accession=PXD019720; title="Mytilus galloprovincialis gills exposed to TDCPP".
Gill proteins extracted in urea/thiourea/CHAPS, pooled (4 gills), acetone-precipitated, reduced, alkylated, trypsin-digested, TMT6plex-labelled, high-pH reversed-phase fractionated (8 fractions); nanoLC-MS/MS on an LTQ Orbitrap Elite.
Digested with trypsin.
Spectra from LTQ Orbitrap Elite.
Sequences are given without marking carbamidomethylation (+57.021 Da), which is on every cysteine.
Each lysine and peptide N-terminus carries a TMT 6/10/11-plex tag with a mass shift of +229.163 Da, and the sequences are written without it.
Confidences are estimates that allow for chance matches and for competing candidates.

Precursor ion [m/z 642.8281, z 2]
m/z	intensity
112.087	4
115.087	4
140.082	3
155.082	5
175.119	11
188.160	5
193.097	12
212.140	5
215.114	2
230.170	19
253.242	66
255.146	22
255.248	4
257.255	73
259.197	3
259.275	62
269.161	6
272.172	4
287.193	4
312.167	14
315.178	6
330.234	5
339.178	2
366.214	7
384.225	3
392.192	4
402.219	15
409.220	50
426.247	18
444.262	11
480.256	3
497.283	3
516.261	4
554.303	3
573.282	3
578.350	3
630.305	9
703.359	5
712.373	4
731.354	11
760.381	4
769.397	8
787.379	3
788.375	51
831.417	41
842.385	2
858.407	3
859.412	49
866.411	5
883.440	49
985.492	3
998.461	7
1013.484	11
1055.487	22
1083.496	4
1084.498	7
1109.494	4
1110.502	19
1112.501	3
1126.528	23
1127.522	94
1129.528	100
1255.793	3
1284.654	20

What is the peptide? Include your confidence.
GDNGGTGAPGPR, 99%

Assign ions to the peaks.
112.087 [immonium R-NH3] | 175.119 [y1] | 230.170 [whole tag] | 255.146 [y2-NH3] | 259.197 [a1] | 272.172 [y2] | 287.193 [b1] | 312.167 [y3-NH3] | 402.219 [b2] | 409.220 [y4-NH3] | 426.247 [y4] | 480.256 [y5-NH3] | 497.283 [y5] | 516.261 [b3] | 554.303 [y6] | 573.282 [b4] | 630.305 [b5] | 703.359 [a6] | 712.373 [y8] | 731.354 [b6] | 760.381 [a7] | 769.397 [y9] | 788.375 [b7] | 831.417 [a8] | 842.385 [b8-NH3] | 859.412 [b8] | 866.411 [y10-NH3] | 883.440 [y10] | 985.492 [a10] | 998.461 [y11] | 1013.484 [b10] | 1284.654 [parent]

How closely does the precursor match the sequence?
The theoretical m/z is 642.8283, which gives an error of -0.4 ppm.

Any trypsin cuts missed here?
It has none.

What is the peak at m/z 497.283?
The peak at m/z 497.283 is y5: the last 5 residues (APGPR), charge 1+.